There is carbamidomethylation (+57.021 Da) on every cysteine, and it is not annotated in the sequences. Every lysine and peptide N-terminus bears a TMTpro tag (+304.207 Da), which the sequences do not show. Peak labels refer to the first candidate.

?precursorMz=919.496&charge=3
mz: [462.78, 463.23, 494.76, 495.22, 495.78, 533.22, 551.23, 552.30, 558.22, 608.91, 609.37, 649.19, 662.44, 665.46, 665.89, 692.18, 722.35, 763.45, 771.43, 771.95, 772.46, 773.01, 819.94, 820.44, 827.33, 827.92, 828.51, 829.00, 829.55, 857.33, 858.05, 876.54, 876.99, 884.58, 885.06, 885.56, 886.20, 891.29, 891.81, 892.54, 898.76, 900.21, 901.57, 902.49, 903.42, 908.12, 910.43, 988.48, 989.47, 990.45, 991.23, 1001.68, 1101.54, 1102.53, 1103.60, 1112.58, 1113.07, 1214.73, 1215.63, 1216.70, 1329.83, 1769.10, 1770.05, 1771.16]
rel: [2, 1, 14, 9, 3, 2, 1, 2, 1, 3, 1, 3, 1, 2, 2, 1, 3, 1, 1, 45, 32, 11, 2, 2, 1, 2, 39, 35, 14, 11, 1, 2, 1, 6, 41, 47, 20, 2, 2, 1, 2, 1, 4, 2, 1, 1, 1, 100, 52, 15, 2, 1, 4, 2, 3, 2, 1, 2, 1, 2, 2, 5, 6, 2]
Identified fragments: 988.48 y8 | 494.76 y8++ | 1101.54 y9 | 1214.73 y10 | 827.92 y14++ | 876.54 b6 | 1103.60 b8 | 552.30 b8++ | 608.91 b9++ | 1329.83 b10 | 722.35 b11++ | 771.95 b12++ | 828.51 b13++ | 1769.10 b14 | 885.06 b14++ | 989.47 y8 13C | 1102.53 y9 13C | 1215.63 y10 13C | 1770.05 b14 13C
Top candidate: ADTNLGNILLNVLIPPNM[+15.9949]PCTR
Confidence in the match: confident
Modified residues: oxidation on M18; Chemical formula: C113[13C]7H203N31[15N]2O36S2; Calculated mass: 2755.4685 Da; Cleavages seen: 8 of 21; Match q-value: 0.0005; From protein: Nuclear pore complex protein Nup50 (NUP50, Q9UKX7); Taxon: Homo sapiens; Residues whose order the peaks leave open: A1-G6, N7-I8, P15-R22

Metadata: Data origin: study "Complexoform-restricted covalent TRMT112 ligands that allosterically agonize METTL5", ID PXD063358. In terms of species, the sample is from Homo sapiens. enzyme=trypsin. The fragmentation method was CID. Expect fragment mass errors of up to 0.5 m/z.